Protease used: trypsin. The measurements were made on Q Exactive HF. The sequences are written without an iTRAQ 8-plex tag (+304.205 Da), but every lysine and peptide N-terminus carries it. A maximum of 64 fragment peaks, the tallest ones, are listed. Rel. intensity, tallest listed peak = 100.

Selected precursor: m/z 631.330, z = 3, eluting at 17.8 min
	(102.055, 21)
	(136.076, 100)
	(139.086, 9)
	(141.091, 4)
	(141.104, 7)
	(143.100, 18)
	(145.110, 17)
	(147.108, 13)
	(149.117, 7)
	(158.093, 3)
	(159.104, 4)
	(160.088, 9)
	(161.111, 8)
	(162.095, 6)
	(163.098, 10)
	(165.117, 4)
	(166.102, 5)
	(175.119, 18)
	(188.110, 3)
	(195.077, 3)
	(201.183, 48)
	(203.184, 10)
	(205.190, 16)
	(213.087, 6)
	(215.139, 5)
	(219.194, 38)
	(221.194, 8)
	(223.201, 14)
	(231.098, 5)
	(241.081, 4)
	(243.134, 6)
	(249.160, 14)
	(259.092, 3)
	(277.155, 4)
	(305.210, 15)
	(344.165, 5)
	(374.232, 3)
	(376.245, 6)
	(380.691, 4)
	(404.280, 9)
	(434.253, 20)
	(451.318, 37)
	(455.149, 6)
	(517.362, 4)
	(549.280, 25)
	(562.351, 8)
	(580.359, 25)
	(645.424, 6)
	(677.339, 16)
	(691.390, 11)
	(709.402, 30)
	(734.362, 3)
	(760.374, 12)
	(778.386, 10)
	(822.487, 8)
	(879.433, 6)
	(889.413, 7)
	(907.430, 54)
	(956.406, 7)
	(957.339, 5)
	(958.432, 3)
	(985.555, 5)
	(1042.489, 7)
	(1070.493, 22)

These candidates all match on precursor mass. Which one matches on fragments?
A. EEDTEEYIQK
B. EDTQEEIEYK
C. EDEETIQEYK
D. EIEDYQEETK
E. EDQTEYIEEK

E; EDQTEYIEEK.

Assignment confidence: almost certain
Assignments: 102.055 is imm E, 136.076 is imm Y, 213.087 is int. TE-H2O, 215.139 is int. IE-CO, 231.098 is int. TE, 241.081 is int. EE-H2O, 243.134 is int. IE, 249.160 is int. YI-CO, 259.092 is int. EE, 277.155 is int. YI, 305.210 is intact tag, 434.253 is b1, 451.318 is y1, 549.280 is b2, 562.351 is y2-H2O, 580.359 is y2, 677.339 is b3, 691.390 is y3-H2O, 709.402 is y3, 760.374 is b4-H2O, 778.386 is b4, 822.487 is y4, 879.433 is a5, 889.413 is b5-H2O, 907.430 is b5, 985.555 is y5, 1070.493 is b6